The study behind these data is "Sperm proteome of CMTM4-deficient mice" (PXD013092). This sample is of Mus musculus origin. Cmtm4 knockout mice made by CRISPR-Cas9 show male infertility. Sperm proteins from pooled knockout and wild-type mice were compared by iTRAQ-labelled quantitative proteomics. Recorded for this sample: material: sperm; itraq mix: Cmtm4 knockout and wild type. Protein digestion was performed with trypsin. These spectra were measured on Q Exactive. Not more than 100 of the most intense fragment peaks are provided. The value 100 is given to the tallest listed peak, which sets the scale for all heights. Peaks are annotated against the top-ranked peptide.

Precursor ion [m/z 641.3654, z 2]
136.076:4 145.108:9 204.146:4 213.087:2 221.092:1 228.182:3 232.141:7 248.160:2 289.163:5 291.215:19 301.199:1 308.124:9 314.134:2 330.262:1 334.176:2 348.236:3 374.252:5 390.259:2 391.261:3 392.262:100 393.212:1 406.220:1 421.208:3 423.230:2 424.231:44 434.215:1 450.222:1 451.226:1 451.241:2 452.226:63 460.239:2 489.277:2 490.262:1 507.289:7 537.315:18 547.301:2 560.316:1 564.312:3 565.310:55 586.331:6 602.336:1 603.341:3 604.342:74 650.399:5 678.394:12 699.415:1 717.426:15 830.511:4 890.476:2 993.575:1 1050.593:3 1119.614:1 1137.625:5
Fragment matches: 291.215 y1, 392.262 y2, 507.289 y3, 604.342 y4, 717.426 y5, 830.511 y6, 993.575 y7, 1050.593 y8, 232.141 b1, 289.163 b2, 452.226 b3, 565.310 b4, 678.394 b5, 890.476 b7, 374.252 y2-H2O, 489.277 y3-H2O, 490.262 y3-NH3, 586.331 y4-H2O, 699.415 y5-H2O, 434.215 b3-H2O, 547.301 b4-H2O, 204.146 a1, 424.231 a3, 537.315 a4, 650.399 a5, 213.087 int(PD), 221.092 int(GY), 314.134 int(PDT), 334.176 int(GYL), 136.076 imm Y, 145.108 cleaved tag
Leading candidate: (itraq4)-SGYLLPDTK(itraq4) (confidence 99%)
PTMs: an iTRAQ 4-plex tag on the N-terminus and an iTRAQ 4-plex tag on K9; Calculated monoisotopic mass: 1280.7220 Da; Error: -4.5 ppm; Backbone bonds with an ion: 8 of 8; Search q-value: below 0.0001; Protein: Endoplasmin (Hsp90b1, P08113); Protein positions: 725-733; Taxon: Mus musculus; Neutral mass: 1280.716 Da; Order taken from the database: none